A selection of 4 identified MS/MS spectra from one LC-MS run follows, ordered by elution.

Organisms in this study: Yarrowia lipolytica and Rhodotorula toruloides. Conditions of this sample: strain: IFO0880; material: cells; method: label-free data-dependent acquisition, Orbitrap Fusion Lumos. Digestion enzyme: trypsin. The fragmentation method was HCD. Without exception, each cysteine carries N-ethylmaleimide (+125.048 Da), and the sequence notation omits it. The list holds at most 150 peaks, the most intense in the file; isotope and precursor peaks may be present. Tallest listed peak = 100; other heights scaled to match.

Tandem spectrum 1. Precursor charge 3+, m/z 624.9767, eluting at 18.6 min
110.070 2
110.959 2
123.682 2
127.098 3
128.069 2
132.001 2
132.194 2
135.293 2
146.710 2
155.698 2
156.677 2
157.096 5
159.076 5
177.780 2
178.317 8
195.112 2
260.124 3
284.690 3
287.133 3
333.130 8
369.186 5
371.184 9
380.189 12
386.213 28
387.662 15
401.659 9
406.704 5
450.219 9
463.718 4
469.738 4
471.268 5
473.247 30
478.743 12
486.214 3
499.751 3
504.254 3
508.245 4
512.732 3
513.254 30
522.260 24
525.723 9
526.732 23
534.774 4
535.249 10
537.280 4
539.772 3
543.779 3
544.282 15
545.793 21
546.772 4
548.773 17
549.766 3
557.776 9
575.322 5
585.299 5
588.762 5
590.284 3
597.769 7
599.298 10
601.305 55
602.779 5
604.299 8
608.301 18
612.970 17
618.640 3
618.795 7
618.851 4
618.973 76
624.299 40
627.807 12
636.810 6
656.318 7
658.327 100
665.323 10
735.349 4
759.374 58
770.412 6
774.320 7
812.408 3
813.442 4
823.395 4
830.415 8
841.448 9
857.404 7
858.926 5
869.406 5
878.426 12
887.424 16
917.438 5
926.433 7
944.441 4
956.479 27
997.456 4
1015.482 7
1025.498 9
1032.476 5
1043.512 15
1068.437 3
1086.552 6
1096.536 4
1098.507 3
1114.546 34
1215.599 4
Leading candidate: VGASRPTTADSATGGASPGGR (near certain, 99%)
Matched peaks: 658.327 y8 | 618.973 p-H2O+++ | 759.374 y9 | 601.305 y7 | 1114.546 b12 | 473.247 y5 | 513.254 b11-H2O++ | 386.213 y4 | 956.479 b10 | 522.260 b11++ | 608.301 b13++ | 548.773 b12-H2O++ | 887.424 y20++ | 544.282 y6 | 1043.512 b11 | 478.743 b10++ | 380.189 y9++ | 878.426 y20-H2O++ | 627.807 b14-H2O++ | 665.323 b15++ | 599.298 b13-H2O++ | 841.448 b9 | 450.219 y11-H2O++ | 1025.498 b11-H2O | 557.776 b12++ | 371.184 y9-H2O++ | 830.415 y10 | 656.318 b15-H2O++ | 770.412 b8 | 636.810 b14++ | 1086.552 a12 | 858.926 y19++ | 406.704 y10-H2O++ | 471.268 b5 | 1032.476 y12 | 159.076 int(AS) | 157.096 b2 | 917.438 y11 | 369.186 y4-NH3 | 602.779 y14++ | 735.349 b17-H2O++ | 1215.599 b13 | 823.395 y18++ | 1096.536 b12-H2O | 469.738 b10-H2O++ | 287.133 int(ATGG) | 812.408 y10-H2O | 260.124 int(SAT)

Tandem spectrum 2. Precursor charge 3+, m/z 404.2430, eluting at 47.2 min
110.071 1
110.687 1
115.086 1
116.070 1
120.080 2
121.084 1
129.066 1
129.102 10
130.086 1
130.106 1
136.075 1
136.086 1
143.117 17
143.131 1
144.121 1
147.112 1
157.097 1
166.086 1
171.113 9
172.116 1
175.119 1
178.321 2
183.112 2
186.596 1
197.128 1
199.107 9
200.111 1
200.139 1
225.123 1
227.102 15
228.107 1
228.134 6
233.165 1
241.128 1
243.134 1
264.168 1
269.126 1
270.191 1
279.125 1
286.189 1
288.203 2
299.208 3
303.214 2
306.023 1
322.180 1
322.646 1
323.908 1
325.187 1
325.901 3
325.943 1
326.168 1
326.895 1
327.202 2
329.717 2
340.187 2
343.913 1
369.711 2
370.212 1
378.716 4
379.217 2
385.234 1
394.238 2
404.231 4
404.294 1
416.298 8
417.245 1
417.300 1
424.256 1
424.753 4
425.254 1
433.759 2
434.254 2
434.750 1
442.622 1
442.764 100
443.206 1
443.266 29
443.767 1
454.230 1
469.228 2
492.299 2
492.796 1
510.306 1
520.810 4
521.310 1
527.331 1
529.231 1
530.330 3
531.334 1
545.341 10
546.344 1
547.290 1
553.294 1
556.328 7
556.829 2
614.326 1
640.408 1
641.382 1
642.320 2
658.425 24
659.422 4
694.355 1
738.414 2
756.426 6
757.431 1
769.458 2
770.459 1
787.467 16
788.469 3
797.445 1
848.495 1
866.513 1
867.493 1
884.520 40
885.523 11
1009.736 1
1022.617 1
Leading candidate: VAGVPELEIRK (near certain, 99%)
Matched peaks: 442.764 y7++ | 884.520 y7 | 443.266 y7++ 13C | 658.425 y5 | 143.117 a2 | 787.467 y6 | 227.102 int(PE) | 885.523 y7 13C | 545.341 y4 | 129.102 y1-H2O | 199.107 int(PE-CO) | 171.113 b2 | 416.298 y3 | 556.328 y10++ | 228.134 b3 | 520.810 y9++ | 788.469 y6 13C | 299.208 a4 | 556.829 y10++ 13C | 340.187 int(PEL) | 433.759 y7-H2O++ | 769.458 y6-H2O | 738.414 int(PELEIR) | 434.254 y7-NH3++ | 492.299 y8++ | 394.238 y6++ | 303.214 y2 | 469.228 int(PELE) | 327.202 b4 | 329.717 y5++ | 147.112 y1 | 546.344 y4 13C | 325.187 int(AGVP) | 157.097 int(GV) | 521.310 y9++ 13C | 385.234 y6-H2O++ | 492.796 y8++ 13C | 228.107 int(PE) 13C | 866.513 y7-H2O | 770.459 y6-H2O 13C | 144.121 a2 13C | 867.493 y7-NH3 | 129.066 int(AG) | 417.300 y3 13C | 286.189 y2-NH3 | 197.128 int(VP) | 200.139 a3 | 130.086 y1-NH3 | 527.331 y4-H2O | 243.134 int(EL) | 200.111 int(PE-CO) 13C | 553.294 b6 | 424.256 b5 | 264.168 y4-H2O++ | 443.767 y7++ 13C2 | 225.123 int(EL-H2O) | 172.116 b2 13C | 270.191 int(IR) | 130.106 y1-H2O 13C

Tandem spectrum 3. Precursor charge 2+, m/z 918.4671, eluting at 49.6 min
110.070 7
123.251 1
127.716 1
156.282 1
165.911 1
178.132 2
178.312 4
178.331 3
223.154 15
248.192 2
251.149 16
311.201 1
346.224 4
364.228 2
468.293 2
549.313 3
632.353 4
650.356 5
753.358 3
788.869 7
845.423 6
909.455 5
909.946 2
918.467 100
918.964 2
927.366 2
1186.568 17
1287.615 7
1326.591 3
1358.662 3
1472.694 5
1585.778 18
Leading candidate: HILNATPEDFETHAIK (near certain, 99%)
Matched peaks: 918.467 p++ | 1585.778 y14 | 1186.568 y10 | 251.149 b2 | 223.154 a2 | 110.070 H immonium | 1287.615 y11 | 788.869 b14++ | 845.423 b15++ | 650.356 b6 | 909.455 p-H2O++ | 1472.694 y13 | 346.224 b3-H2O | 632.353 b6-H2O | 753.358 b13++ | 1358.662 y12 | 549.313 b5 | 364.228 b3 | 918.964 p++ 13C | 468.293 y4

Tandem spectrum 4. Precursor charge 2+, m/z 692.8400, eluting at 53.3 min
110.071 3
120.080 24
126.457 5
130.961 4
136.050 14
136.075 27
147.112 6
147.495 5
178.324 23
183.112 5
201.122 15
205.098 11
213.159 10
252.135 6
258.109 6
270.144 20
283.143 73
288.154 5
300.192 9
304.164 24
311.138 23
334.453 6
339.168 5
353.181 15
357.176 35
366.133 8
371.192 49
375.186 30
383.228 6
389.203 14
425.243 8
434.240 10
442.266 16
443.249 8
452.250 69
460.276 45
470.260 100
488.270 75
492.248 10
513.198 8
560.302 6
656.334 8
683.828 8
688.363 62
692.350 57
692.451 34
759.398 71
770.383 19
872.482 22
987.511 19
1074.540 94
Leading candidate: FYSDLAGAENAVK (near certain, 99%)
Matched peaks: 1074.540 y11 | 283.143 a2 | 759.398 y8 | 688.363 y7 | 357.176 int(DLAG) | 136.075 Y immonium | 120.080 F immonium | 311.138 b2 | 872.482 y9 | 987.511 y10 | 300.192 y3-NH3 | 513.198 b4 | 683.828 p-H2O++ | 258.109 int(GAE) | 560.302 y5 | 147.112 y1